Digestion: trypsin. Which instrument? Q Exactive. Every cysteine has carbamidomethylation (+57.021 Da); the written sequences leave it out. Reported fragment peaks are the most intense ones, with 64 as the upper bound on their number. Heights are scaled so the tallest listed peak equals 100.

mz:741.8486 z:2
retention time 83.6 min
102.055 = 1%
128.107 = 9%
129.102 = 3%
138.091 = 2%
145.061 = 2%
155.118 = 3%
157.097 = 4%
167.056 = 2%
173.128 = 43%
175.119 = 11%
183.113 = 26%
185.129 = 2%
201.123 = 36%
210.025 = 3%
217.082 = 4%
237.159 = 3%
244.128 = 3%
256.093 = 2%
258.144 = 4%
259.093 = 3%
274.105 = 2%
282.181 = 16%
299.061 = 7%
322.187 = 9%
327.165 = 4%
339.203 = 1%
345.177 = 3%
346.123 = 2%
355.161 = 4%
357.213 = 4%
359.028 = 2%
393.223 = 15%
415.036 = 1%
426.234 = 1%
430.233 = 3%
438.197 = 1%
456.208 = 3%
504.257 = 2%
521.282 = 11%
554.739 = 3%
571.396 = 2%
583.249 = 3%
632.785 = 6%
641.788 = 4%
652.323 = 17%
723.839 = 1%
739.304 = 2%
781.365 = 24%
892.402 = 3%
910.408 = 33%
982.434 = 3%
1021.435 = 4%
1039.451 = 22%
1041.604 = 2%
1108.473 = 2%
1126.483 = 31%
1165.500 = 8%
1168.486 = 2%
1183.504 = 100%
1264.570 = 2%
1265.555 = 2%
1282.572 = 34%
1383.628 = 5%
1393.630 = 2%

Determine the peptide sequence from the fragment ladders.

The precursor appears at m/z 741.8486 with charge 2+; its neutral mass is 1481.683 Da.

y-ion ladder, read starting at the C-terminus, from H2O plus a proton (19.018):
y1 175.119: +156.101 = R
y2 322.187: +147.068 = F
y3 393.223: +71.036 = A
y4 521.282: +128.059 = Q
y5 652.323: +131.041 = M
y6 781.365: +129.042 = E
y7 910.408: +129.043 = E
y8 1039.451: +129.043 = E
y9 1126.483: +87.032 = S
y10 1183.504: +57.021 = G
y11 1282.572: +99.068 = V
y12 1383.628: +101.056 = T
Last y -> MH+ (whole peptide): 99.06 = V

b ions read from the N-terminal end; the starting point is a proton (1.007):
b2 201.123: +200.116 = possibly L/I + S, or T + V (order not shown)
b ion 357.213: +156.090 = possibly R, or G + V (order not shown)

Match = VTVGSEEEMQAFR, mass (calc.) = 1481.682 Da.

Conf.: 99%
Fragment matches: 175.119 (y1), 322.187 (y2), 393.223 (y3), 521.282 (y4), 652.323 (y5), 781.365 (y6), 910.408 (y7), 1039.451 (y8), 1126.483 (y9), 1183.504 (y10), 1282.572 (y11), 641.788 (y11 2+), 1383.628 (y12), 201.123 (b2), 357.213 (b4), 504.257 (y4-NH3), 892.402 (y7-H2O), 1021.435 (y8-H2O), 1108.473 (y9-H2O), 554.739 (y9-H2O 2+), 1165.500 (y10-H2O), 583.249 (y10-H2O 2+), 1264.570 (y11-H2O), 1265.555 (y11-NH3), 632.785 (y11-H2O 2+), 183.113 (b2-H2O), 282.181 (b3-H2O), 339.203 (b4-H2O), 426.234 (b5-H2O), 173.128 (a2), 129.102 (int VG-CO), 145.061 (int GS), 157.097 (int VG), 217.082 (int SE), 244.128 (int VGS), 256.093 (int GSE-H2O), 258.144 (int TVG), 259.093 (int EE), 274.105 (int GSE), 345.177 (int TVGS), 346.123 (int SEE), 102.055 (immonium E)